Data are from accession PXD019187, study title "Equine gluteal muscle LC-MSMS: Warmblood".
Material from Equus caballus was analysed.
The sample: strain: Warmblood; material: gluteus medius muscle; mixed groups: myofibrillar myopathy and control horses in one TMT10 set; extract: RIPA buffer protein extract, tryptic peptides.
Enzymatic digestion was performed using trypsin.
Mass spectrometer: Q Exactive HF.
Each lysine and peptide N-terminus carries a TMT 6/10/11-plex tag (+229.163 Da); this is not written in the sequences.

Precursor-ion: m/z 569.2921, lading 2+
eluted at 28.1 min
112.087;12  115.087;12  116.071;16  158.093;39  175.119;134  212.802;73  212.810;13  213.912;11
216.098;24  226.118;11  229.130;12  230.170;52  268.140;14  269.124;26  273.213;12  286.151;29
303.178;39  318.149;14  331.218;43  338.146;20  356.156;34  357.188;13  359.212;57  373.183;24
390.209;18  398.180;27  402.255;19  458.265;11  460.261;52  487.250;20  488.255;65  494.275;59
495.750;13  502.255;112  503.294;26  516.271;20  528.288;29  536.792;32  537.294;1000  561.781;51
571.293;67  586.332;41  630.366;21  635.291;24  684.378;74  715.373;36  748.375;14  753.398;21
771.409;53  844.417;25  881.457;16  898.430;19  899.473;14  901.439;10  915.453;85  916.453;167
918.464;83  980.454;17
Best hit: EEM[Oxidation]LSQR, 99%
Molecular formula: C43[13C]4H81N12[15N]O17S
Calculated monoisotopic mass: 1136.5699 Da
Mass error: -0.2 ppm
Annotated peaks: 112.087 [immonium R-NH3], 158.093 [y1-NH3], 175.119 [y1], 230.170 [intact tag], 286.151 [y2-NH3], 303.178 [y2], 331.218 [a1], 359.212 [b1], 373.183 [y3-NH3], 390.209 [y3], 460.261 [a2], 488.255 [b2], 503.294 [y4], 537.294 [p-CH4SO 2+], 571.293 [b3-CH4SO], 586.332 [y5-CH4SO], 635.291 [b3], 684.378 [b4-CH4SO], 715.373 [y6-CH4SO], 748.375 [b4], 771.409 [b5-CH4SO], 899.473 [b6-CH4SO]